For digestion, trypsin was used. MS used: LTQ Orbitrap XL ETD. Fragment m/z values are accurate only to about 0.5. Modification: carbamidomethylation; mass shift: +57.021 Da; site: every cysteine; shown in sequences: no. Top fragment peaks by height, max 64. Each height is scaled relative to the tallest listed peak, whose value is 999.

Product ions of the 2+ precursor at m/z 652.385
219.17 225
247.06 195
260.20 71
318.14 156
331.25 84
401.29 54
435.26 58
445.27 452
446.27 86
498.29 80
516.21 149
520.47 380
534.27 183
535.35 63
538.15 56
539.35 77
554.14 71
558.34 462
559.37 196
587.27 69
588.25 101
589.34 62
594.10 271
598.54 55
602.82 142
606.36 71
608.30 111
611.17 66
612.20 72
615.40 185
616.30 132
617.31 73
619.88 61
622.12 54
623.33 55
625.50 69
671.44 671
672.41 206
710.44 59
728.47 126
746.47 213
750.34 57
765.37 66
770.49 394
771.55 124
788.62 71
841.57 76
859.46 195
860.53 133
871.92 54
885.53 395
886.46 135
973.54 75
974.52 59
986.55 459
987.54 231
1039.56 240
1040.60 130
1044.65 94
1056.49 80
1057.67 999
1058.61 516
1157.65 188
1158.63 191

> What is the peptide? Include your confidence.
VFATDVLLNAIK, 99%

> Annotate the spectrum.
a2 = 219.17 | b2 = 247.06 | y2 = 260.20 | b3 = 318.14 | y3 = 331.25 | b4-H2O = 401.29 | y4 = 445.27 | y4 isotope = 446.27 | b5-H2O = 516.21 | y10-H2O 2+ = 520.47 | b5 = 534.27 | b5 isotope = 535.35 | y5 = 558.34 | y5 isotope = 559.37 | y11 2+ = 602.82 | b6-H2O = 615.40 | y6 = 671.44 | y6 isotope = 672.41 | b7-H2O = 728.47 | b7 = 746.47 | y7 = 770.49 | y7 isotope = 771.55 | b8-H2O = 841.57 | b8 = 859.46 | b8 isotope = 860.53 | y8 = 885.53 | y8 isotope = 886.46 | b9 = 973.54 | b9 isotope = 974.52 | y9 = 986.55 | y9 isotope = 987.54 | y10-H2O = 1039.56 | b10 = 1044.65 | y10 = 1057.67 | y10 isotope = 1058.61 | b11 = 1157.65

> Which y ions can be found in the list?
y2, y3, y4, y5, y6, y7, y8, y9, y10 and y11.

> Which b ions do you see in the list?
b2, b3, b5, b7, b8, b9, b10 and b11.